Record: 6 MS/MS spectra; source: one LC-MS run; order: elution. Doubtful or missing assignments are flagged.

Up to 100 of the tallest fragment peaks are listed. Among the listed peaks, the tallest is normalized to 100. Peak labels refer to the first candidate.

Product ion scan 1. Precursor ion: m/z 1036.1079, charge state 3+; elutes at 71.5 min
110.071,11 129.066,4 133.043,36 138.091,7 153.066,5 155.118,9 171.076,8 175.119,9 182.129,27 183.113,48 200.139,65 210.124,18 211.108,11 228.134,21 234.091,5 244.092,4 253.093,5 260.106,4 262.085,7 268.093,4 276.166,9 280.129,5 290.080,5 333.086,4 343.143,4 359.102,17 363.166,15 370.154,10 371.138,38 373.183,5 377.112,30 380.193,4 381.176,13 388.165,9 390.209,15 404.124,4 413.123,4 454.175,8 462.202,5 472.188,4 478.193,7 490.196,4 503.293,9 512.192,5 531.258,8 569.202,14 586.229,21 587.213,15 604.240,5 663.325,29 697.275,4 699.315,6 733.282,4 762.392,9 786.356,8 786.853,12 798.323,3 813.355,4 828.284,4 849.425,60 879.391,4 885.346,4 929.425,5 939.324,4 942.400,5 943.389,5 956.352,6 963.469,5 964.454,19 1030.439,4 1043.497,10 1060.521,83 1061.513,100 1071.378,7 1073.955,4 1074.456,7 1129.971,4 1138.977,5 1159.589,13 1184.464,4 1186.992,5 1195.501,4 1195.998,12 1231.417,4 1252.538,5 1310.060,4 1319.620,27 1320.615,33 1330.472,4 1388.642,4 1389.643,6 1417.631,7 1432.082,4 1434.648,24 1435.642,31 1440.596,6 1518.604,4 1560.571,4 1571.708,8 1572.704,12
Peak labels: 110.071 [immonium H] | 133.043 [immonium C(cam)] | 175.119 [y1] | 200.139 [a2] | 210.124 [b2-H2O] | 211.108 [b2-NH3] | 228.134 [b2] | 234.091 [int C[+57.0215]T-CO] | 244.092 [int NE] | 253.093 [int HN[+0.9840]] | 260.106 [int VC[+57.0215]] | 262.085 [int C[+57.0215]T] | 276.166 [y2] | 290.080 [int EC[+57.0215]] | 359.102 [int C[+57.0215]TD-H2O] | 370.154 [b3-H2O] | 371.138 [b3-NH3] | 373.183 [y3-NH3] | 377.112 [int C[+57.0215]TD] | 388.165 [b3] | 390.209 [y3] | 404.124 [int NEC[+57.0215]] | 413.123 [int HN[+0.9840]C[+57.0215]] | 472.188 [b4-NH3] | 490.196 [int C[+57.0215]TDI] | 503.293 [y4] | 512.192 [int HN[+0.9840]C[+57.0215]V] | 586.229 [b5-H2O] | 587.213 [b5-NH3] | 604.240 [b5] | 663.325 [y5] | 699.315 [b6-H2O] | 762.392 [y6] | 786.356 [y13 2+] | 786.853 [y13 2+ isotope] | 813.355 [b7-H2O] | 849.425 [y7] | 885.346 [b15-H2O 2+] | 929.425 [y16 2+] | 942.400 [b8-H2O] | 943.389 [b8-NH3] | 963.469 [y8] | 1030.439 [p-NH3 3+] | 1043.497 [y9-NH3] | 1060.521 [y9] | 1073.955 [y18 2+] | 1074.456 [y18 2+ isotope] | 1129.971 [y19-NH3 2+] | 1159.589 [y10] | 1186.992 [y20-NH3 2+] | 1195.501 [y20 2+] | 1319.620 [y11] | 1320.615 [y11 isotope] | 1417.631 [y12-NH3] | 1434.648 [y12] | 1435.642 [y12 isotope] | 1571.708 [y13] | 1572.704 [y13 isotope]
Putative peptide: QVC[+57.0215]TDINEC[+57.0215]ETGQHN[+0.9840]C[+57.0215]VPNSVC[+57.0215]INTR, highly likely
Modifications: carbamidomethylation on C3, carbamidomethylation on C9, deamidation on N15, carbamidomethylation on C16 and carbamidomethylation on C22 | Backbone bonds with an ion: 19 of 25 | Neutral mass: 3105.302 Da

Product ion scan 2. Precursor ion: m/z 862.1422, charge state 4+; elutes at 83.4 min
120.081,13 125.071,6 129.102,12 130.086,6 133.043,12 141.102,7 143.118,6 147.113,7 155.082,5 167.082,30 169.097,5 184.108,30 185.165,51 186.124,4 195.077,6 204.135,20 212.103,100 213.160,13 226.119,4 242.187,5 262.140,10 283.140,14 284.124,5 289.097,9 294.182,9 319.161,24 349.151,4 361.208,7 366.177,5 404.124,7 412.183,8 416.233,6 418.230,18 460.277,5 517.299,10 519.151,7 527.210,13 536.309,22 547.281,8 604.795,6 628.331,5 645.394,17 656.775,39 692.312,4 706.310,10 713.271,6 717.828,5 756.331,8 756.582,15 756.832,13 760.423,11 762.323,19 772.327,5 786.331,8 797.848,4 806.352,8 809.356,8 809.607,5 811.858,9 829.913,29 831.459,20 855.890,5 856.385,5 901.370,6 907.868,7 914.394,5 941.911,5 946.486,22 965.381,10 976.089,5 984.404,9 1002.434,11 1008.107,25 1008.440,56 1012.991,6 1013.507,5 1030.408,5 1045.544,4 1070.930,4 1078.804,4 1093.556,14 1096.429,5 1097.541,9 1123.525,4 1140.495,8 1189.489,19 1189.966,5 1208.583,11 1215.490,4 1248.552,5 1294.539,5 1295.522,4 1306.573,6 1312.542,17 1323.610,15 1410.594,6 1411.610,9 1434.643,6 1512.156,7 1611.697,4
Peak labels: 120.081 [immonium F] | 129.102 [y1-H2O] | 130.086 [y1-NH3] | 133.043 [immonium C(cam)] | 147.113 [y1] | 185.165 [a2] | 213.160 [b2] | 283.140 [int PGQ] | 319.161 [y2] | 366.177 [int PNPG] | 404.124 [int C[+57.0215]QD] | 412.183 [int PGQE] | 416.233 [y7 2+] | 418.230 [y3] | 517.299 [y4] | 519.151 [int C[+57.0215]QDD] | 527.210 [int PGQED] | 547.281 [y9 2+] | 604.795 [y10 2+] | 645.394 [y5] | 717.828 [y12-NH3 2+] | 760.423 [y6] | 806.352 [y13 2+] | 831.459 [y7] | 855.890 [y14 2+] | 856.385 [y14 2+ isotope] | 941.911 [y16 2+] | 946.486 [y8] | 1008.107 [y27 3+] | 1008.440 [y27 3+ isotope] | 1093.556 [y9] | 1208.583 [y10] | 1248.552 [y22 2+] | 1306.573 [y11-NH3] | 1323.610 [y11] | 1611.697 [y13]
Putative peptide: LVPNPGQEDADRDGVGDVC[+57.0215]QDDFDADKVVD[+57.0215]K, about even or LVPNPGQEDADRDGVGDVC[+57.0215]QDDFDADK[+57.0215]VVDK, less likely or LVPNPGQEDADRDGVGDVC[+57.0215]QDDFDADKVVDK[+57.0215], less likely
The doubt is over which residue is modified.
Neutral mass: 3444.540 Da

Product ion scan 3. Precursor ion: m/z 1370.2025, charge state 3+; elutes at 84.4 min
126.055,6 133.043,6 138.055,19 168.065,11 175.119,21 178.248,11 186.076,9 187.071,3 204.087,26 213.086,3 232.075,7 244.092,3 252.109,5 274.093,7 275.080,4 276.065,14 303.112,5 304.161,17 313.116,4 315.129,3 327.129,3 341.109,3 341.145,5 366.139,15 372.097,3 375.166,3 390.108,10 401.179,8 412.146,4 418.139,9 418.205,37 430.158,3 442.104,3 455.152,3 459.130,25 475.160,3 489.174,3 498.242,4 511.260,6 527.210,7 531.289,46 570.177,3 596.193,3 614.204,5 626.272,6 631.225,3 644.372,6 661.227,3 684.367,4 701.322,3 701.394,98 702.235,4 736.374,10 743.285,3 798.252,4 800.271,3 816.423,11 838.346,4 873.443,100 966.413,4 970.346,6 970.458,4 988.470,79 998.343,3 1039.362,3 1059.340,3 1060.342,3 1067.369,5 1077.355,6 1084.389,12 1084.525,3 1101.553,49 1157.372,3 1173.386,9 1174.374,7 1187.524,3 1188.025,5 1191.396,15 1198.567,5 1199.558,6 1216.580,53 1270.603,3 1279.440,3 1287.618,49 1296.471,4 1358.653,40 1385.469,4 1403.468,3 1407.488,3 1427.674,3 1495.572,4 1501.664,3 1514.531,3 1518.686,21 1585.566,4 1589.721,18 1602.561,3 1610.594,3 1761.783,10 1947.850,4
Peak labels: 133.043 [a1] | 175.119 [y1] | 187.071 [int AD] | 213.086 [int PD] | 232.075 [int AC[+57.0215]] | 244.092 [int DQ] | 252.109 [int NH] | 275.080 [int NC[+57.0215]] | 276.065 [b2] | 303.112 [int AC[+57.0215]A] | 304.161 [y2] | 315.129 [int DQA] | 327.129 [int NPD] | 341.145 [int PDQ] | 372.097 [b3-H2O] | 390.108 [b3] | 401.179 [y3-NH3] | 418.139 [int DAC[+57.0215]A] | 418.205 [y3] | 430.158 [int DQAD] | 527.210 [int PDQAD] | 531.289 [y4] | 644.372 [y5] | 684.367 [y6-NH3] | 701.394 [y6] | 702.235 [b11 2+] | 816.423 [y7] | 873.443 [y8] | 970.458 [y9-H2O] | 988.470 [y9] | 1059.340 [b8-H2O] | 1060.342 [b8-H2O isotope] | 1077.355 [b8] | 1084.525 [y10-NH3] | 1101.553 [y10] | 1173.386 [b9-H2O] | 1174.374 [b9-NH3] | 1191.396 [b9] | 1198.567 [y11-H2O] | 1199.558 [y11-NH3] | 1216.580 [y11] | 1287.618 [y12] | 1358.653 [y13] | 1385.469 [b11-H2O] | 1403.468 [b11] | 1501.664 [y14-NH3] | 1518.686 [y14] | 1589.721 [y15] | 1602.561 [b13] | 1761.783 [y17] | 1947.850 [y19]
Putative peptide: C[+57.0215]DNC[+57.0215]P[+15.9949]YNHNPDQADTDNNGEGDAC[+57.0215]AADIDGDGILNER, about even or C[+57.0215]DNC[+57.0215]PYNH[+15.9949]NPDQADTDNNGEGDAC[+57.0215]AADIDGDGILNER, less likely
The doubt is over which residue is modified.
Neutral mass: 4107.586 Da

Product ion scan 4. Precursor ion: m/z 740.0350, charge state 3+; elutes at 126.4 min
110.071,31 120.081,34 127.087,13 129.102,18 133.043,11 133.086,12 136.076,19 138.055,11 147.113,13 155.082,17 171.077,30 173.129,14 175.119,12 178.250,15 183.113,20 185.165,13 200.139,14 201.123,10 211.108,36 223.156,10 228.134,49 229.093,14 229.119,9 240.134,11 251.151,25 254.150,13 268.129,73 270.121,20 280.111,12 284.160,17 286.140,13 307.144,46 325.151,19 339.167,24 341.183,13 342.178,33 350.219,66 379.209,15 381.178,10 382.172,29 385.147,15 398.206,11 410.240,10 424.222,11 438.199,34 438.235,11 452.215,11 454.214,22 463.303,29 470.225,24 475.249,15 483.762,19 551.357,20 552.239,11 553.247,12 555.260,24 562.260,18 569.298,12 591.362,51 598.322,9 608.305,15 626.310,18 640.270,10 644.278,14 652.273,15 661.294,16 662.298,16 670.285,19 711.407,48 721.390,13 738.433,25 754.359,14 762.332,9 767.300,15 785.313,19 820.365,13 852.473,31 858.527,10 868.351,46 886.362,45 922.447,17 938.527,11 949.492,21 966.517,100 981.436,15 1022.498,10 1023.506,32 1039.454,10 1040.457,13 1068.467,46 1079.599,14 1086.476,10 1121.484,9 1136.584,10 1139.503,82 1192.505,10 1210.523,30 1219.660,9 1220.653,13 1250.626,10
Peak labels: 110.071 [immonium H] | 120.081 [immonium F] | 129.102 [y1-H2O] | 133.043 [immonium C(cam)] | 147.113 [y1] | 173.129 [int SI-CO] | 183.113 [int SI-H2O] | 185.165 [a2] | 200.139 [int NI-CO] | 201.123 [int SI] | 223.156 [int IH-CO] | 228.134 [int NI] | 229.093 [int NN] | 251.151 [int IH] | 284.160 [int SIT[-18.0106]] | 307.144 [y2] | 342.178 [int NNI] | 350.219 [b3] | 379.209 [int HLQ] | 454.214 [y3] | 463.303 [b4] | 475.249 [b8-NH3 2+] | 483.762 [b8 2+] | 555.260 [y4] | 591.362 [b5] | 652.273 [y5-H2O] | 670.285 [y5] | 738.433 [b6] | 767.300 [y6-H2O] | 785.313 [y6] | 852.473 [b7] | 868.351 [y7] | 938.527 [a8] | 949.492 [b8-NH3] | 966.517 [b8] | 981.436 [y8] | 1068.467 [y9] | 1079.599 [b9] | 1121.484 [y10-H2O] | 1139.503 [y10] | 1219.660 [b11-H2O] | 1220.653 [b11-NH3]
Putative peptide: VIHLQFNNIASIT[-18.0106]DDTFC[+57.0215]K, about even or VIHLQFNNIAS[-18.0106]ITDDTFC[+57.0215]K, less likely or VIHLQFNNIASITD[-18.0106]DTFC[+57.0215]K, less likely
The doubt is over which residue is modified.
Neutral mass: 2217.083 Da

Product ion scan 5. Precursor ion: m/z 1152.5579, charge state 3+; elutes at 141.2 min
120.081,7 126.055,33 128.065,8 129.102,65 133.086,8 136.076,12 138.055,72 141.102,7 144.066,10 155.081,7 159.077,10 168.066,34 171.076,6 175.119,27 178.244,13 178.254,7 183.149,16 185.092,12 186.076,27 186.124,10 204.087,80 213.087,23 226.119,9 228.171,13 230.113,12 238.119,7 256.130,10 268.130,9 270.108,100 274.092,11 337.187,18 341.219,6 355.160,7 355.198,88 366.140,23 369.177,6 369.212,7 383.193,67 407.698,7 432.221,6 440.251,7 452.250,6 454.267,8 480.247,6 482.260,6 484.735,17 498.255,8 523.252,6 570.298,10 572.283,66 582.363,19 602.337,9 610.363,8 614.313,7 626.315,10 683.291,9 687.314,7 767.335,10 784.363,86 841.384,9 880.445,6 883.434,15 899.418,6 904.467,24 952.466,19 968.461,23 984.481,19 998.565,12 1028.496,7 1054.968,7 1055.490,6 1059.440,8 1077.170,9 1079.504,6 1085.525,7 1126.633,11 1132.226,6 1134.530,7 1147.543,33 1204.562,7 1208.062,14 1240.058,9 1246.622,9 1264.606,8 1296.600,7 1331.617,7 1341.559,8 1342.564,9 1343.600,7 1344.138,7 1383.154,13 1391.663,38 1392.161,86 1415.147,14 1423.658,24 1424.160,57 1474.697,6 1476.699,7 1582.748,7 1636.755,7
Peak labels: 120.081 [immonium F] | 136.076 [immonium Y] | 175.119 [y1] | 228.171 [b2] | 238.119 [int PSA-H2O] | 256.130 [int PSA] | 270.108 [int PDG] | 355.198 [int GLPS] | 369.177 [int VPDG] | 369.212 [int LPSA] | 383.193 [int PDGL] | 440.251 [b4] | 480.247 [b5-NH3] | 498.255 [int PSALE] | 572.283 [y4] | 582.363 [a6] | 610.363 [b6] | 626.315 [int PSALEQ] | 687.314 [y5] | 767.335 [y6-NH3] | 784.363 [y6] | 883.434 [y7] | 899.418 [y14 2+] | 984.481 [y8] | 1147.543 [y9] | 1246.622 [y10] | 1331.617 [y21 2+] | 1391.663 [y23-CH4SO 2+] | 1392.161 [y23-CH4SO 2+ isotope] | 1415.147 [y23-NH3 2+] | 1423.658 [y23 2+] | 1424.160 [y23 2+ isotope] | 1474.697 [y12]
Putative peptide: KVPDGLPSALEQLYM[+15.9949]EH[+57.0215]NNVYTVPDSYFR, more likely than not or KVPDGLPSALEQLYM[+15.9949]E[+57.0215]HNNVYTVPDSYFR, less likely
The doubt is over which residue is modified.
Neutral mass: 3454.652 Da

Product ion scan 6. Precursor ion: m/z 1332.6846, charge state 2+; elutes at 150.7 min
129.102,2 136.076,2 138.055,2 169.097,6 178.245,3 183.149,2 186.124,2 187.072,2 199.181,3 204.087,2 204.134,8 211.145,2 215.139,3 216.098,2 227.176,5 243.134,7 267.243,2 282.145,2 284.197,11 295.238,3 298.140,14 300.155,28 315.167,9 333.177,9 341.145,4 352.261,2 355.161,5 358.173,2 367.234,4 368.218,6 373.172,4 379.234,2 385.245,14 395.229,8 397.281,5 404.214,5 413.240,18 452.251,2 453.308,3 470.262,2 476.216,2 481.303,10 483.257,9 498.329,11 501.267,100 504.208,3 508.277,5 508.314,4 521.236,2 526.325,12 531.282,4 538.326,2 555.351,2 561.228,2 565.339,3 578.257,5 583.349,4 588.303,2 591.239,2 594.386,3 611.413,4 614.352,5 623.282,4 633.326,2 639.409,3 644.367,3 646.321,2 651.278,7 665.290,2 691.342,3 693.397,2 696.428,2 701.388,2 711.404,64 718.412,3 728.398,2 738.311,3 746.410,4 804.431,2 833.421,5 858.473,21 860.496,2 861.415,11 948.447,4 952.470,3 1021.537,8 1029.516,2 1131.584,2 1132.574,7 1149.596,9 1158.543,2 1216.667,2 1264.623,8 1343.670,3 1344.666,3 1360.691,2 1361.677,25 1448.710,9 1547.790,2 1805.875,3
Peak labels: 129.102 [y1-H2O] | 136.076 [immonium Y] | 169.097 [int PA] | 183.149 [int PL-CO] | 186.124 [y2-H2O] | 187.072 [int EG] | 199.181 [int LL-CO] | 204.134 [y2] | 211.145 [int PL] | 215.139 [a2] | 227.176 [int LL] | 243.134 [b2] | 282.145 [b3-H2O] | 284.197 [int GLL] | 298.140 [int PAE] | 300.155 [b3] | 315.167 [y3-H2O] | 333.177 [y3] | 341.145 [int PN[+0.9840]Q] | 355.161 [int PAEG] | 358.173 [int GSNV] | 379.234 [int PLPA] | 385.245 [a4] | 395.229 [b4-H2O] | 397.281 [int GLLL] | 404.214 [y4] | 413.240 [b4] | 483.257 [y5-H2O] | 498.329 [a5] | 501.267 [y5] | 504.208 [int PN[+0.9840]QY] | 508.277 [int PLPAE] | 508.314 [b5-H2O] | 526.325 [b5] | 611.413 [a6] | 614.352 [y6] | 639.409 [b6] | 651.278 [int PN[+0.9840]QYF] | 693.397 [y7-H2O] | 696.428 [b7] | 711.404 [y7] | 858.473 [y8] | 1021.537 [y9] | 1131.584 [y10-H2O] | 1132.574 [y10-NH3] | 1149.596 [y10] | 1216.667 [b12] | 1264.623 [y11] | 1343.670 [y12-H2O] | 1344.666 [y12-H2O isotope] | 1361.677 [y12] | 1448.710 [y13] | 1547.790 [y14] | 1805.875 [y17]
Putative peptide: LEGLLLGYGSNVSPN[+0.9840]QYFPLPAEGK, almost certain
Modifications: deamidation on N15 | Backbone bonds with an ion: 20 of 24 | Neutral mass: 2663.355 Da

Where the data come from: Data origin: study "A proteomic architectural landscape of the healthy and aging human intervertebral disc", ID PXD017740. The sample is from Homo sapiens. Experimental condition: material: intervertebral disc; extract: 4M guanidine hydrochloride extract, tryptic peptides; fraction: high pH reversed-phase fraction 2. Digestion of the proteins employed trypsin. Spectra from Orbitrap Fusion Lumos, fragmentation method HCD.